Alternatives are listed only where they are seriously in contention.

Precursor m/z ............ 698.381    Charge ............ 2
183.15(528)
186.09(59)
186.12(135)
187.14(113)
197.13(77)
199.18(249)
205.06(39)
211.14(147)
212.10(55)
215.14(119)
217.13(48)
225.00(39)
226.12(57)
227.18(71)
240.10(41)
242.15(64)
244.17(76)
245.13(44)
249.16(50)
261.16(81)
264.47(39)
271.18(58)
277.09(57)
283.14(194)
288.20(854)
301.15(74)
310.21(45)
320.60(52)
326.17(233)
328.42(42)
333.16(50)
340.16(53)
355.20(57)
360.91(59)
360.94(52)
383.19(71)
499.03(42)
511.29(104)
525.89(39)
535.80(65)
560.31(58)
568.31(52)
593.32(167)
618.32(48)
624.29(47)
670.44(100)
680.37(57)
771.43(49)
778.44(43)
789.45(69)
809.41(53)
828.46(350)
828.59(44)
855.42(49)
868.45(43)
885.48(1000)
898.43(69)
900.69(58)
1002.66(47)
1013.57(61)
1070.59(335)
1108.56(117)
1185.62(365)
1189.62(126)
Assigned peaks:
183.15	a2
186.12	internal GK
211.14	b2
271.18	y2-NH3
288.20	y2
301.15	internal DGK
326.17	b3
355.20	a4
383.19	b4
511.29	b5
535.80	y10^2
568.31	b6
593.32	y11^2
618.32	y5
828.46	y7
868.45	y8-NH3
885.48	y8
1013.57	y9
1070.59	y10
1108.56	b11
1185.62	y11
Suggested sequence: PIDGKGPINTDIR
Estimated probability: 99%
Mods: none
Molecular formula: C60H102N18O20
Matched intensity: 63%
Bond coverage: 7 of 12
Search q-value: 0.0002
Protein: ATP synthase subunit alpha (atpA, Q8KAW8)
Location: 116-128
Protein's organism: Chlorobaculum tepidum
Measured neutral mass: 1394.747 Da
Cleavage: one end was not made by the enzyme

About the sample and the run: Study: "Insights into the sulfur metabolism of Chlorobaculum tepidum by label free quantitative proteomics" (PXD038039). The specimen is from Chlorobaculum tepidum TLS. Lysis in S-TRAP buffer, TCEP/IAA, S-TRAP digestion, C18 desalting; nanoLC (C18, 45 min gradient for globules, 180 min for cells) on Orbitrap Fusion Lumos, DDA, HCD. Conditions of this sample: material: whole cell lysate; time: 40 hours post incubation. The peptides result from digestion with trypsin. Fragmentation mode: HCD.